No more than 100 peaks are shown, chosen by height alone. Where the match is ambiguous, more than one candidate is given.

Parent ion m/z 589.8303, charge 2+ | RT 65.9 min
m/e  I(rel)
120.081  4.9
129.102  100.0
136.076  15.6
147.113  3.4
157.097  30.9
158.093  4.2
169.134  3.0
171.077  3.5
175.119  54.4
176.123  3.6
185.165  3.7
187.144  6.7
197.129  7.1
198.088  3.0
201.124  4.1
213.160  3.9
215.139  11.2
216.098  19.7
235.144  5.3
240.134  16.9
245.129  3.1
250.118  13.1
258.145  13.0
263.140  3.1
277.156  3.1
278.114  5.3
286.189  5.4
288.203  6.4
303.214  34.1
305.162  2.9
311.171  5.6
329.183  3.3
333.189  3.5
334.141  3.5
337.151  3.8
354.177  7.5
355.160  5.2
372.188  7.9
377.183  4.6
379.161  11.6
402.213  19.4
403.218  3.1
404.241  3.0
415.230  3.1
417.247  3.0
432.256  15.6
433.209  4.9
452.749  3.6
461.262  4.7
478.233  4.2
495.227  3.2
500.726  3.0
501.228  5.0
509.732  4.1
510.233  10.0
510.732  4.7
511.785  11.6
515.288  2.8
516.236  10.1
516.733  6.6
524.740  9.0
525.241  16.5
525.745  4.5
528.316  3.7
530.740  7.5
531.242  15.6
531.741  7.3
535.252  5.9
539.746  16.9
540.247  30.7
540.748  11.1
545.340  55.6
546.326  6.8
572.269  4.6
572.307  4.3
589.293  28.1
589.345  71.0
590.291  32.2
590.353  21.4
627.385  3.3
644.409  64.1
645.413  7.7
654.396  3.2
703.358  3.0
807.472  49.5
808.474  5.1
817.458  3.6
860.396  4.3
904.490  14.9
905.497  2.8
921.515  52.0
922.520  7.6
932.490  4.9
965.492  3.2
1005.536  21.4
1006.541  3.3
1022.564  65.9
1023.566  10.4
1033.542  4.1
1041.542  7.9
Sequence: [Carbamyl]-ITNYVIEKR - firm, 99%
Modified residues: carbamylation on the N-terminus
Formula: C52H87N15O16
Theoretical neutral mass: 1177.6455 Da
Matched intensity: 62%
From protein: Titin (TTN, Q8WZ42)
Residues whose order the peaks leave open: none
Assignments:
a_1	129.10
Y immonium	136.08
b_1	157.10
y_1-17	158.09
y_1	175.12
y_1 13C	176.12
internal VI-28	185.17
internal TN-18	198.09
internal VI	213.16
internal TN	216.10
internal YV-28	235.14
b_2-18	240.13
internal NY-28	250.12
b_2	258.15
internal YV	263.14
internal NY	278.11
y_2-17	286.19
y_2	303.21
b_3-18	354.18
b_3-17	355.16
b_3	372.19
internal NYV	377.18
internal TNY	379.16
y_6^2	404.24
y_3-17	415.23
y_3	432.26
y_7-17^2	452.75
y_7^2	461.26
internal TNYV	478.23
y_8^2	511.79
y_4-17	528.32
b_4	535.25
y_4	545.34
y_5-17	627.39
y_5	644.41
y_5 13C	645.41
y_6	807.47
y_6 13C	808.47
y_7-17	904.49
y_7-17 13C	905.50
y_7	921.52
y_7 13C	922.52
y_8-17	1005.54
y_8-17 13C	1006.54
y_8	1022.56
y_8 13C	1023.57

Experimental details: The sample was taken from Homo sapiens. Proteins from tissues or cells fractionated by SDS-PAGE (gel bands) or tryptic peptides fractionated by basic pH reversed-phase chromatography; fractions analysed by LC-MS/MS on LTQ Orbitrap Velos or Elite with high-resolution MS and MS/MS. Sample details: clinical group: histologically normal; time: fetal; material: heart; extract: basic reversed-phase peptide fractionation; method: basic reversed-phase fractionation, LTQ Orbitrap Elite; fraction: 01. Digestion of the proteins employed trypsin. Peptides were fragmented with HCD.